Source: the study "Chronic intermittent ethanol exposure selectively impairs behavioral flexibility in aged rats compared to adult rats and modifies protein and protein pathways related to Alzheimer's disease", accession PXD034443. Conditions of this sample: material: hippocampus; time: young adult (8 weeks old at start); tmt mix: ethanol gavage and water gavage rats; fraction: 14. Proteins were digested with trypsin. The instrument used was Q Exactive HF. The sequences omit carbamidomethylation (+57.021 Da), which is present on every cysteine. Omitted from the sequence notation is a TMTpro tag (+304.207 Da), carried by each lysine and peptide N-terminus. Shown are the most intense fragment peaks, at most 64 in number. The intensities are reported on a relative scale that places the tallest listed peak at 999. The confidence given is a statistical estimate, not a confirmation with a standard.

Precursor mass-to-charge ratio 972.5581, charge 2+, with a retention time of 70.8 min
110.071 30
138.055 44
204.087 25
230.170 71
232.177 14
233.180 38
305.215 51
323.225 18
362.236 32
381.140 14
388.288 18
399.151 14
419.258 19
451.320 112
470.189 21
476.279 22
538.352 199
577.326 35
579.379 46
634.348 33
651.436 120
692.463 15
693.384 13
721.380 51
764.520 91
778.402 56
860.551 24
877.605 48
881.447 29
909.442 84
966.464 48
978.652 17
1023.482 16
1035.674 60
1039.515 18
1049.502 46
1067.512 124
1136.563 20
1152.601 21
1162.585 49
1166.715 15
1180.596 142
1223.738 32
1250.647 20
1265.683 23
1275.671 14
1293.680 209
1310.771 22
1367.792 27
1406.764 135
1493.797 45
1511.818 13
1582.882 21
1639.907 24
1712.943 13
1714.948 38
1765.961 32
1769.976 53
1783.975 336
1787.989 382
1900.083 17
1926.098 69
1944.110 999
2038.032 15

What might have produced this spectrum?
{"GGGTGSGMGTLLISK": 0.99}

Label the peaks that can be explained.
intact tag (305.215), b1 (362.236), b2 (419.258), y1 (451.320), b3 (476.279), y2 (538.352), b4 (577.326), b5 (634.348), y3 (651.436), a6 (693.384), b6 (721.380), y4 (764.520), b7 (778.402), y5 (877.605), a8 (881.447), b8 (909.442), b9 (966.464), y6 (978.652), y7 (1035.674), a10 (1039.515), b10-H2O (1049.502), b10 (1067.512), a11 (1152.601), b11-H2O (1162.585), y8 (1166.715), b11 (1180.596), y9 (1223.738), a12 (1265.683), b12-H2O (1275.671), b12 (1293.680), y10 (1310.771), y11 (1367.792), b13 (1406.764), b14 (1493.797), y14 (1582.882), prec (1944.110)

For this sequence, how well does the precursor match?
The calculated m/z comes out at 972.5576, for an error of +0.5 ppm.

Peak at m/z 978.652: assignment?
The peak at m/z 978.652 is assigned to y6, which represents the last 6 residues (TLLISK), charge 1+.

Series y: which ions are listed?
y1, y2, y3, y4, y5, y6, y7, y8, y9, y10, y11 and y14.